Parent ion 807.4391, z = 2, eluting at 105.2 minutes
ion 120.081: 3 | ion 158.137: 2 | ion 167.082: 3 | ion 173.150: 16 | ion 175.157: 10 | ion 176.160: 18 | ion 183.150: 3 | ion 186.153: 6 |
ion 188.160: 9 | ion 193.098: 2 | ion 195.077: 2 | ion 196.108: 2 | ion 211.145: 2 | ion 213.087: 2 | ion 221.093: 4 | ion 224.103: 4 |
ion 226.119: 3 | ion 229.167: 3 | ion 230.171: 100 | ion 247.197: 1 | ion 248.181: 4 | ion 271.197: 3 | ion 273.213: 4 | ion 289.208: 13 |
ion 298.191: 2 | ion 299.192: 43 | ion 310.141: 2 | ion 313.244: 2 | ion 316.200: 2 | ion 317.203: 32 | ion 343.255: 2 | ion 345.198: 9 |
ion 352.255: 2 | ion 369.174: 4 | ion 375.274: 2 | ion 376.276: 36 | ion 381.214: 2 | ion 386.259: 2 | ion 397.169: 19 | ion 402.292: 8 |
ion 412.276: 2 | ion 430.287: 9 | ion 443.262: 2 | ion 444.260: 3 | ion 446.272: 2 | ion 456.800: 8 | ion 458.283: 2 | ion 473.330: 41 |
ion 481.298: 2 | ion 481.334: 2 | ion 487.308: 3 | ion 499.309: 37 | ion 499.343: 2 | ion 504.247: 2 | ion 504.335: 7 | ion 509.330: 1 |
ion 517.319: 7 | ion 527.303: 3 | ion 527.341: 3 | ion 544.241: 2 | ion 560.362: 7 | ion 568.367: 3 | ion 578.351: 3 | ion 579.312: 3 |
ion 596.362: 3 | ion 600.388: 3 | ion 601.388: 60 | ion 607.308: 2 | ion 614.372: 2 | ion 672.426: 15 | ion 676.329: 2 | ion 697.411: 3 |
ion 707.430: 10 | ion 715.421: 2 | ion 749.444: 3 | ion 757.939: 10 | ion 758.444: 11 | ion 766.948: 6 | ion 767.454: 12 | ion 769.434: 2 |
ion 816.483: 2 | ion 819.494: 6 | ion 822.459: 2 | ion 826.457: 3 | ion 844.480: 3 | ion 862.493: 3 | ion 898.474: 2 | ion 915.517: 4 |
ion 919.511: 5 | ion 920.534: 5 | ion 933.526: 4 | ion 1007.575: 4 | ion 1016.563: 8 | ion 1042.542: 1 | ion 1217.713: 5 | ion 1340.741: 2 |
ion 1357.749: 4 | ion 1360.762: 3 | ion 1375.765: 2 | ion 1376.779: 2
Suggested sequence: (tmt)-S(ph)PLSTFAPQK(tmt)
Probability: 99%
Not ruled out: n/a
Theoretical neutral mass: 1612.8632 Da; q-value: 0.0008; Organism: Mus musculus; Observed mass: 1612.864 Da
Fragment matches: y1 at 376.276, y2 at 504.335, y3 at 601.388, y4 at 672.426, y5 at 819.494, y6 at 920.534, y7 at 1007.575, y9 at 1217.713, b1 at 397.169, b3 at 607.308, y2-NH3 at 487.308, b3-H3PO4 at 509.330, b4-H3PO4 at 596.362, b4-H2O at 676.329, b5-H3PO4 at 697.411, b6-H3PO4 at 844.480, b7-H3PO4 at 915.517, a1 at 369.174, a3 at 579.312, F immonium at 120.081, tag ion at 230.171

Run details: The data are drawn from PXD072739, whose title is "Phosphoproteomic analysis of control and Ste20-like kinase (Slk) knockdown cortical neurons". organism=Mus musculus. Conditions of this sample: material: cultured cortical neurons; time: 14-15 days in vitro; medium: Basal Medium Eagle with B-27, FBS, glucose, L-glutamine; extract: phosphopeptide enrichment; mixed conditions: control vector (channels 126-128C) and Slk knockdown shRNA (channels 129N-131). The proteins had been digested by trypsin. The instrument was Q Exactive, and the fragmentation method was HCD.